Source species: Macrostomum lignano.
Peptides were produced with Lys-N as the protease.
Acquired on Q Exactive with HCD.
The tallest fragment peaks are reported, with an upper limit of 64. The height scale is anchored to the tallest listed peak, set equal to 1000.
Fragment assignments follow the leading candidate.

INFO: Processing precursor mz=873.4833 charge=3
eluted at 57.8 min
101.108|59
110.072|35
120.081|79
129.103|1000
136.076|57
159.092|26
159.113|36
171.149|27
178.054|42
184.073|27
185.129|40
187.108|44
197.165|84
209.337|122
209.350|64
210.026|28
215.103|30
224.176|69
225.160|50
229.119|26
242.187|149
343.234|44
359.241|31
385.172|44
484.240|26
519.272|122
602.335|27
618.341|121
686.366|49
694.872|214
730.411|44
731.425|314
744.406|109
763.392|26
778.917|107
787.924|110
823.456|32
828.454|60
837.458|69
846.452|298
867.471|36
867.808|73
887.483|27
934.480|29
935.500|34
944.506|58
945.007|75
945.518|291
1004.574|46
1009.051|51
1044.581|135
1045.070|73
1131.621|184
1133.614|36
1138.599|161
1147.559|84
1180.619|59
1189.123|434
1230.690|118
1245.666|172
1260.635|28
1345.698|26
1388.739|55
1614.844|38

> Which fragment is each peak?
359.241 = y3, 519.272 = y4, 618.341 = y5, 731.425 = y6, 846.452 = y7, 945.518 = y8, 1044.581 = y9, 1131.621 = y10, 1230.690 = y11, 1614.844 = y15, 1009.051 = y18²⁺, 1138.599 = y21²⁺, 1189.123 = y22²⁺, 1245.666 = y23²⁺, 242.187 = b2, 343.234 = b3, 602.335 = b6, 1004.574 = b9, 1388.739 = b13, 694.872 = b13²⁺, 744.406 = b14²⁺, 787.924 = b15²⁺, 837.458 = b16²⁺, 944.506 = b18²⁺, 185.129 = y2-H2O, 1180.619 = y22-NH3²⁺, 224.176 = b2-H2O, 225.160 = b2-NH3, 686.366 = b13-NH3²⁺, 778.917 = b15-H2O²⁺, 101.108 = a1, 867.471 = prec-H2O³⁺, 867.808 = prec-NH3³⁺, 159.113 = int VS-CO, 187.108 = int VS, 215.103 = int DV, 229.119 = int DL, 385.172 = int PTAD, 484.240 = int PTADV, 120.081 = F immonium, 945.007 = b18²⁺ iso1

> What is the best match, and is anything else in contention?
KLTGMAFRVPTADVSVVDLVC[+57.0215]RLA
Est. probability: 99%

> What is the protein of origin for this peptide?
Uncharacterized protein (BOX15_Mlig029440g2, A0A267F303), residues 227 to 250 (not unique: other genes encoding it, 1).

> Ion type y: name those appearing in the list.
y3, y4, y5, y6, y7, y8, y9, y10, y11, y15, y18, y21, y22 and y23.

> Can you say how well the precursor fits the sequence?
Expected m/z 873.4767; deviation +7.5 ppm.

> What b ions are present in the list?
b2, b3, b6, b9, b13, b14, b15, b16 and b18.